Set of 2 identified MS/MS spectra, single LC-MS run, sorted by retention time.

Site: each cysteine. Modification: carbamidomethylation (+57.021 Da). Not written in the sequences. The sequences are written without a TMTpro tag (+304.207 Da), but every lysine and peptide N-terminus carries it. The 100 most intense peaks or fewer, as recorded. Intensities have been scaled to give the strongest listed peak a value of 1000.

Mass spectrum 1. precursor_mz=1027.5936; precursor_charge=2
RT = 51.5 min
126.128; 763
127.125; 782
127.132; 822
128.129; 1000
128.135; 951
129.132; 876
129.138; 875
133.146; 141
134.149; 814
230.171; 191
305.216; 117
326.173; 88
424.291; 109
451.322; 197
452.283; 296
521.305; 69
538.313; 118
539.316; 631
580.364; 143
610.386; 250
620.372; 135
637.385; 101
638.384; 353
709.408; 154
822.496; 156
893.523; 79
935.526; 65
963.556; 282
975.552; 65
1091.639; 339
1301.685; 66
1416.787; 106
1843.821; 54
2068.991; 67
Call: FSVPLDPTALEEK
Conf.: 0.99
Other candidates: none
Modified residues: only the fixed ones; Molecular formula: C82[13C]14H154N16[15N]4O28; Mass error: +6.5 ppm; Bonds covered: 9 of 12; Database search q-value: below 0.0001; From protein: Synaptotagmin-12 (Syt12, Q920N7); Neutral mass: 2053.173 Da
Identified fragments: 451.322 (y1) | 580.364 (y2) | 709.408 (y3) | 822.496 (y4) | 893.523 (y5) | 1091.639 (y7) | 1416.787 (y10) | 452.283 (b1) | 539.316 (b2) | 638.384 (b3) | 963.556 (b6) | 521.305 (b2-H2O) | 620.372 (b3-H2O) | 424.291 (a1) | 610.386 (a3) | 326.173 (int(PLD)) | 305.216 (cleaved tag) | 126.128 (reporter) | 127.125 (reporter) | 127.132 (reporter) | 128.129 (reporter) | 128.135 (reporter) | 129.132 (reporter) | 129.138 (reporter) | 133.146 (reporter) | 134.149 (reporter)

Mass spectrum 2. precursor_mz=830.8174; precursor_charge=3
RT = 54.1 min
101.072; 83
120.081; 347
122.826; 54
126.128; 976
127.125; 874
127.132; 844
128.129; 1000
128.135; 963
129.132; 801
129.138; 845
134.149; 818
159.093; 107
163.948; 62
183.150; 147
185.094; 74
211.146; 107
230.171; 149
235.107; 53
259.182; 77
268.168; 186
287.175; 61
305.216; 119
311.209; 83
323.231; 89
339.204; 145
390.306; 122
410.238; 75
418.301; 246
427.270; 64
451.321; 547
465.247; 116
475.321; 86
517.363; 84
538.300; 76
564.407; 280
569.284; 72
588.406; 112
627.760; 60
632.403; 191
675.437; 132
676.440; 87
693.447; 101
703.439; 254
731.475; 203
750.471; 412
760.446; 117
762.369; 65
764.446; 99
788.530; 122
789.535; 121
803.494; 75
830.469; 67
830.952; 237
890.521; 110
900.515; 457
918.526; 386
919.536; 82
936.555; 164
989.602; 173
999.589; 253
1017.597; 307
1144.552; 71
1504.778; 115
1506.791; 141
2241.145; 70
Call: LGLDGASVPLGAAQWGELK
Conf.: 0.99
Other candidates: none
Modified residues: only the fixed ones; Molecular formula: C101[13C]14H186N24[15N]4O32; Mass error: +6.6 ppm; Bonds covered: 12 of 18; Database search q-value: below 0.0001; From protein: Synaptotagmin-13 (Syt13, Q9EQT6); Neutral mass: 2489.430 Da
Identified fragments: 451.321 (y1) | 564.407 (y2) | 693.447 (y3) | 750.471 (y4) | 936.555 (y5) | 418.301 (b1) | 475.321 (b2) | 588.406 (b3) | 703.439 (b4) | 760.446 (b5) | 918.526 (b7) | 1017.597 (b8) | 675.437 (y3-H2O) | 900.515 (b7-H2O) | 999.589 (b8-H2O) | 390.306 (a1) | 989.602 (a8) | 183.150 (int(PL-CO)) | 211.146 (int(PL)) | 268.168 (int(PLG)) | 339.204 (int(PLGA)) | 538.300 (int(PLGAAQ)) | 101.072 (immonium Q) | 159.093 (immonium W) | 305.216 (cleaved tag) | 126.128 (reporter) | 127.125 (reporter) | 127.132 (reporter) | 128.129 (reporter) | 128.135 (reporter) | 129.132 (reporter) | 129.138 (reporter) | 134.149 (reporter) | 676.440 (y3-H2O M+1) | 919.536 (b7 M+1)

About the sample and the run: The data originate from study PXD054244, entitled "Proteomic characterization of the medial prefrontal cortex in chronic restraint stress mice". Taxonomy: Mus musculus. The sample: material: medial prefrontal cortex. Enzymatic digestion was performed using trypsin. Tandem mass spectra were obtained on Orbitrap Fusion Lumos.